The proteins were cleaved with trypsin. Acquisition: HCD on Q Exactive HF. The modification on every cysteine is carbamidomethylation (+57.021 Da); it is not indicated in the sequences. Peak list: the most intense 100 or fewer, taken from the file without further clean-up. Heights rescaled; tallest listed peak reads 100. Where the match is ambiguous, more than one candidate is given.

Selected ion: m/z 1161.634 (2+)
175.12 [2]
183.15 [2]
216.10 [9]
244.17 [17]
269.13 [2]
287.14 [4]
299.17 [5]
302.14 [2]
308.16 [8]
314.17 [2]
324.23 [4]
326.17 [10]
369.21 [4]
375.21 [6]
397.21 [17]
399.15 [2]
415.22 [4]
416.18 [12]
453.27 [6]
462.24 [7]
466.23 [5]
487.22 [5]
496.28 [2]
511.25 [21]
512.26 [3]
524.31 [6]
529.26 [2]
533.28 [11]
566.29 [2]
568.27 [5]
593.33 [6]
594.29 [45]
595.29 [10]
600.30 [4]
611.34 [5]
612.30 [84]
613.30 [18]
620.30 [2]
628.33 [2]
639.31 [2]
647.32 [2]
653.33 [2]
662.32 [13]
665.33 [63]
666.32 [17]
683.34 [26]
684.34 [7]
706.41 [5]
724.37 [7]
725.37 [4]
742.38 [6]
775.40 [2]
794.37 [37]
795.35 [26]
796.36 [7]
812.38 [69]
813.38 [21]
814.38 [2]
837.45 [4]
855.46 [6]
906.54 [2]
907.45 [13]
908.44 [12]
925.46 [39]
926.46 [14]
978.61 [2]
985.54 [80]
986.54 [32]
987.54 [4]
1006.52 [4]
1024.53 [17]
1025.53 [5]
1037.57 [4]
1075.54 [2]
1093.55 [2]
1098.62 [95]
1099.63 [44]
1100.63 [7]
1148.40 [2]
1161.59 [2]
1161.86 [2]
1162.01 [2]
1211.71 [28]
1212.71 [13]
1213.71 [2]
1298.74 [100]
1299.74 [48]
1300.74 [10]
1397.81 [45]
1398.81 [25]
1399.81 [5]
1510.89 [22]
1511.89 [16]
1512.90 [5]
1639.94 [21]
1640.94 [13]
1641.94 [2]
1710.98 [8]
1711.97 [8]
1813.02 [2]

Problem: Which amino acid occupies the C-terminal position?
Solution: That is lysine (K).

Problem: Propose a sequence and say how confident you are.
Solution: [Gln->pyro-Glu]-QTLANTAELVSILPLIEASMPK [very high]

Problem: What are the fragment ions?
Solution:
244.17 y2+
375.21 y3+
462.24 y4+
533.28 y5+
662.32 y6+
775.40 y7+
985.54 y9+
1098.62 y10+
1211.71 y11+
1298.74 y12+
1397.81 y13+
1510.89 y14+
1639.94 y15+
1710.98 y16+
326.17 b3+
397.21 b4+
511.25 b5+
612.30 b6+
683.34 b7+
812.38 b8+
925.46 b9+
1024.53 b10+
308.16 b3-H2O+
594.29 b6-H2O+
665.33 b7-H2O+
794.37 b8-H2O+
795.35 b8-NH3+
907.45 b9-H2O+
908.44 b9-NH3+
1006.52 b10-H2O+
1093.55 b11-H2O+
369.21 a4+
216.10 internal NT
269.13 internal ANT-H2O
287.14 internal ANT
299.17 internal LAN
302.14 internal TAE
314.17 internal AEL
324.23 internal ILP
415.22 internal TAEL
416.18 internal NTAE
453.27 internal PLIE
524.31 internal PLIEA
611.34 internal PLIEAS
512.26 b5+ 13C
595.29 b6-H2O+ 13C
613.30 b6+ 13C
666.32 b7-H2O+ 13C
684.34 b7+ 13C
796.36 b8-NH3+ 13C
813.38 b8+ 13C
814.38 b8+ 13C2
926.46 b9+ 13C
986.54 y9+ 13C
987.54 y9+ 13C2
1025.53 b10+ 13C
1099.63 y10+ 13C
1100.63 y10+ 13C2
1212.71 y11+ 13C
1213.71 y11+ 13C2
1299.74 y12+ 13C
1300.74 y12+ 13C2
1398.81 y13+ 13C
1399.81 y13+ 13C2
1511.89 y14+ 13C
1512.90 y14+ 13C2
1640.94 y15+ 13C
1641.94 y15+ 13C2
1711.97 y16+ 13C